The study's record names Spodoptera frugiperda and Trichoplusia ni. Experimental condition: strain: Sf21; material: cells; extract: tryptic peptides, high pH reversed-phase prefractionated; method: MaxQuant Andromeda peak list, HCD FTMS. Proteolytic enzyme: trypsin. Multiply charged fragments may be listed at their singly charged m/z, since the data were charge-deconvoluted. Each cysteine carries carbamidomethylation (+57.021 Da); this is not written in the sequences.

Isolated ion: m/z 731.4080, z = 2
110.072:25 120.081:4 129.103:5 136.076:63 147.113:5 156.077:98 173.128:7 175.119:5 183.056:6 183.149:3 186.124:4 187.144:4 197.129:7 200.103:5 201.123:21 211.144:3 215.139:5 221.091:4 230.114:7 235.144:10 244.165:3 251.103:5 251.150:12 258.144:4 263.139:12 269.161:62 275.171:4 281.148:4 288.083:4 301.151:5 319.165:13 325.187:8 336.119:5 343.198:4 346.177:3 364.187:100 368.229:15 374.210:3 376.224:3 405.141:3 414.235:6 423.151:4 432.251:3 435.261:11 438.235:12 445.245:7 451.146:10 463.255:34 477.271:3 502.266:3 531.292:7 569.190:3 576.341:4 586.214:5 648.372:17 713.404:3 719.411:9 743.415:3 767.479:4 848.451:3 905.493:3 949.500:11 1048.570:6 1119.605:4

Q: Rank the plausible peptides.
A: LTQAVTEAPIYQK, highly likely

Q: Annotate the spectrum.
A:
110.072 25 unassigned
120.081 4 unassigned
129.103 5 y1-18
136.076 63 imm(Y)
147.113 5 y1
156.077 98 unassigned
173.128 7 unassigned
175.119 5 unassigned
183.056 6 unassigned
183.149 3 unassigned
186.124 4 unassigned
187.144 4 a2
197.129 7 b2-18
200.103 5 unassigned
201.123 21 unassigned
211.144 3 unassigned
215.139 5 b2
221.091 4 unassigned
230.114 7 unassigned
235.144 10 unassigned
244.165 3 unassigned
251.103 5 unassigned
251.150 12 unassigned
258.144 4 y2-17
263.139 12 unassigned
269.161 62 unassigned
275.171 4 y2
281.148 4 unassigned
288.083 4 unassigned
301.151 5 int(TQA)
319.165 13 unassigned
325.187 8 b3-18
336.119 5 unassigned
343.198 4 b3
346.177 3 unassigned
364.187 100 unassigned
368.229 15 unassigned
374.210 3 int(PIY)
376.224 3 unassigned
405.141 3 unassigned
414.235 6 b4
423.151 4 unassigned
432.251 3 unassigned
435.261 11 unassigned
438.235 12 y3
445.245 7 int(APIY)
451.146 10 unassigned
463.255 34 unassigned
477.271 3 unassigned
502.266 3 int(PIYQ)
531.292 7 unassigned
569.190 3 unassigned
576.341 4 unassigned
586.214 5 unassigned
648.372 17 y5
713.404 3 unassigned
719.411 9 y6
743.415 3 unassigned
767.479 4 unassigned
848.451 3 y7
905.493 3 unassigned
949.500 11 y8
1048.570 6 y9
1119.605 4 y10

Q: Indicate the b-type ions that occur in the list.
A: b2, b3 and b4.

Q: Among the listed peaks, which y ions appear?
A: y1, y2, y3, y5, y6, y7, y8, y9 and y10.